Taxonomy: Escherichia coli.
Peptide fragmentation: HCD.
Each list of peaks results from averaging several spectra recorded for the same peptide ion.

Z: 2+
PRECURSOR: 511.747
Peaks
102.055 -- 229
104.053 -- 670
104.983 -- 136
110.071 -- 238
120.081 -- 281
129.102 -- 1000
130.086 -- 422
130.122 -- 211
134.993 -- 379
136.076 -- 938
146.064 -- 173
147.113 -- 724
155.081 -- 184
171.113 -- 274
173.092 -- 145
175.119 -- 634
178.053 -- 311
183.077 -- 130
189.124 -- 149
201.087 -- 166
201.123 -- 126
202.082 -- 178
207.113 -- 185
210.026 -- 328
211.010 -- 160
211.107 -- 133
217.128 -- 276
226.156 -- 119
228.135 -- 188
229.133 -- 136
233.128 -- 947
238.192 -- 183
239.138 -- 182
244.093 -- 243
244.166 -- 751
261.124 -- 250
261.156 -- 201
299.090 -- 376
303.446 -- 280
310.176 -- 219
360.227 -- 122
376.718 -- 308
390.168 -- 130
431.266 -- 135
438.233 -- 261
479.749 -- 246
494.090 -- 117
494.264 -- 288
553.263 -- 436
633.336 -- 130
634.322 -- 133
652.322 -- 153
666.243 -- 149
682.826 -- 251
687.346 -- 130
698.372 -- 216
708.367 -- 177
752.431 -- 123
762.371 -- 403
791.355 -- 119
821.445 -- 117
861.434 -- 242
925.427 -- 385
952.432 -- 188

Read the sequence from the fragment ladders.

In neutral form, the 2+ precursor at m/z 511.747 has a mass of 1021.479 Da.

The y series is read from the C-terminus and starts from water plus a proton (19.018):
y1 147.113: +128.095 = K
y2 244.166: +97.053 = P
y(n) 762.371: +518.205 = a gap of unknown composition
y(n) 925.427: +163.056 = Y
The last y ion falls 97.06 short of MH+, which corresponds to P

b series, read from the N-terminus, starting from a proton (1.007):
b2 261.124: +260.117 = a gap (could be L/I + M(+15.99), or P + Y, in either order)
b3 390.168: +129.044 = E
b5 666.243: +276.075 = a gap (could be E + M(+15.99), in either order)
Remainder from the last b ion to MH+ minus water: 338.23 = a gap of unknown composition

Between the cleavages of b 666.243 and y 244.166, by the precursor mass: 113.08 = L/I

Combined: PYE<276.075>LPK. These steps give only the mass of each gap. L stands for leucine or isoleucine, which have the same mass.

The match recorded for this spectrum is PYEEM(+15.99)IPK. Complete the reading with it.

EM(+15.99) weighs 276.078, for the gap of 276.075.
The peptide's calculated mass is 1021.479 Da.

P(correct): 99%
Assignments:
y1 147.11
y2 244.17
y6 762.37
y7 925.43
b2 261.12
b3 390.17
b5 666.24
y1-H2O 129.10
y1-NH3 130.09
y2-H2O 226.16
y6-CH4SO 698.37
y7-CH4SO 861.43
a2 233.13
p-CH4SO++ 479.75
immonium E 102.06
immonium M 104.05
immonium Y 136.08